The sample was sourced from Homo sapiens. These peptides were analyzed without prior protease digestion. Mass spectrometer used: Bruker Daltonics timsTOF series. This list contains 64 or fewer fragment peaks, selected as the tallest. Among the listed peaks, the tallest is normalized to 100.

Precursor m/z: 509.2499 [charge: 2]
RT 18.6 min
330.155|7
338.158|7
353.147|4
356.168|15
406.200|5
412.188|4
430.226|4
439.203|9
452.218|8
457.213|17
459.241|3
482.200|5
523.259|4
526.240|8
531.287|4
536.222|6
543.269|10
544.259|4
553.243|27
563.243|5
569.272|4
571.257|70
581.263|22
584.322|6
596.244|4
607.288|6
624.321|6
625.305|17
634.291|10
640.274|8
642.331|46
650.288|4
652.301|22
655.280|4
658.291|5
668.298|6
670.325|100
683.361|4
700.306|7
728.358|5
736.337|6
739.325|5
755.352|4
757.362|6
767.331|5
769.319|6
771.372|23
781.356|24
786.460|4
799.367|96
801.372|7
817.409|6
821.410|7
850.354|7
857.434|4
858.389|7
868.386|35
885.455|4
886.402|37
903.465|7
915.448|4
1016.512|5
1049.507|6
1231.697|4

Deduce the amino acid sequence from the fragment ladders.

Precursor record: m/z 509.2499 | charge 2+ | neutral mass 1016.485 Da.

In the b series, reading runs from the N-terminus and begins at a proton (1.007):
b? 356.168: +355.161 = a gap that this step does not resolve
b? 457.213: +101.045 = T
b? 571.257: +114.044 = N
b? 670.325: +99.068 = V
b? 799.367: +129.042 = E
b? 886.402: +87.035 = S
Last b -> MH+ - H2O (whole peptide): 113.08 = L/I

These singly charged ions give only part of the sequence: [gap 355.161]TNVESL. L = Leu or Ile.

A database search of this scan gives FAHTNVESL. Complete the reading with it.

- FAH: calculated 355.164, observed 355.161
Total: 1016.493 Da calculated, 1016.485 Da from the precursor.

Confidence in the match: almost certain
Ion assignments: 356.168 [b3]; 457.213 [b4]; 571.257 [b5]; 670.325 [b6]; 799.367 [b7]; 886.402 [b8]; 543.269 [y5-H2O]; 544.259 [y5-NH3]; 338.158 [b3-H2O]; 439.203 [b4-H2O]; 553.243 [b5-H2O]; 781.356 [b7-H2O]; 868.386 [b8-H2O]; 642.331 [a6]; 771.372 [a7]; 452.218 [int(HTNV)]